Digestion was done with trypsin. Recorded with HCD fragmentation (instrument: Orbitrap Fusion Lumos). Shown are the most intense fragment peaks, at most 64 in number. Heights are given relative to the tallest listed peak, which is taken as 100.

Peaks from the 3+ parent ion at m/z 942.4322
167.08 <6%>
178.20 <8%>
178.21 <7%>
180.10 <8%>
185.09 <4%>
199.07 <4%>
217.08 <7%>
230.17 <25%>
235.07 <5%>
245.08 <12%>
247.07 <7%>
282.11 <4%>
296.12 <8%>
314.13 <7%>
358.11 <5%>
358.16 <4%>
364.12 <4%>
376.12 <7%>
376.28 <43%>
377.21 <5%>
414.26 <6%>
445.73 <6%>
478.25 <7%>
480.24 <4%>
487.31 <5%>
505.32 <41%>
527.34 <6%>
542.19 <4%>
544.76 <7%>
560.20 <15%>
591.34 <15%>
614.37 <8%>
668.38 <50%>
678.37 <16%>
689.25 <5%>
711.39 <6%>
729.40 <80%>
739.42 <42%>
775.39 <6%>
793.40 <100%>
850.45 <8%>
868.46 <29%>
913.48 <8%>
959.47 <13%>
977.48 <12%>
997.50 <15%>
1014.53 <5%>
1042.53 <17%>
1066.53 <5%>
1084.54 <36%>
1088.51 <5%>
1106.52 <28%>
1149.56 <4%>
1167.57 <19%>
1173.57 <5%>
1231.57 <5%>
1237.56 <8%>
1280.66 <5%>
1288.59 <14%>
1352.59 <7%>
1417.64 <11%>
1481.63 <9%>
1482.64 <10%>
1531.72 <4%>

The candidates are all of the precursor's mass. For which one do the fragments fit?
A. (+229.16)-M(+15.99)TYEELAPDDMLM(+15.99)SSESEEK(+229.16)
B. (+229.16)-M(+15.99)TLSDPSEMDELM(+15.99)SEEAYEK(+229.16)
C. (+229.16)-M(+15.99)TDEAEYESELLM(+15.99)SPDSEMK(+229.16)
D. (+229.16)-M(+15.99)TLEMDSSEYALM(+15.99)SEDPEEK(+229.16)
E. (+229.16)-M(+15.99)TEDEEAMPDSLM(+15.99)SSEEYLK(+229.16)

Chosen: B ((+229.16)-M(+15.99)TLSDPSEMDELM(+15.99)SEEAYEK(+229.16)). Matched b and y ions: 5 for A, 18 for B, 3 for C, 5 for D and 3 for E.

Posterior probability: 99%
Fragment ions: b5 793.40, b5-64 729.40, y3 668.38, y1 376.28, y4 739.42, y2 505.32, y7 1084.54, y5 868.46, b8 1106.52, intact tag 230.17, y8-64 1167.57, b8-64 1042.53, b4 678.37, y6 997.50, int. PSEMD 560.20, b3 591.34, b10-64 1288.59, b7-18 959.47, b7 977.48, int. DE 245.08, b11-64 1417.64, b11 13C 1482.64, b11 1481.63, int. PSE-18 296.12, b4-64 614.37, y5-18 850.45, b9 1237.56, b7-64 913.48, b2 478.25, b10 1352.59, int. SE 217.08, int. EMD 376.12, int. MD 247.07, int. PSE 314.13, int. PS-18 167.08, b3-64 527.34, b5-18 775.39, b2-64 414.26, b1 377.21, y9-64 1280.66, y7-18 1066.53, int. M(+15.99)S 235.07, y8 1231.57, b8-18 1088.51, b9-64 1173.57, int. PSEMDE 689.25, y2-18 487.31, int. EMD-18 358.11, int. SE-18 199.07, int. DEL 358.16, int. PS 185.09, int. M(+15.99)SE 364.12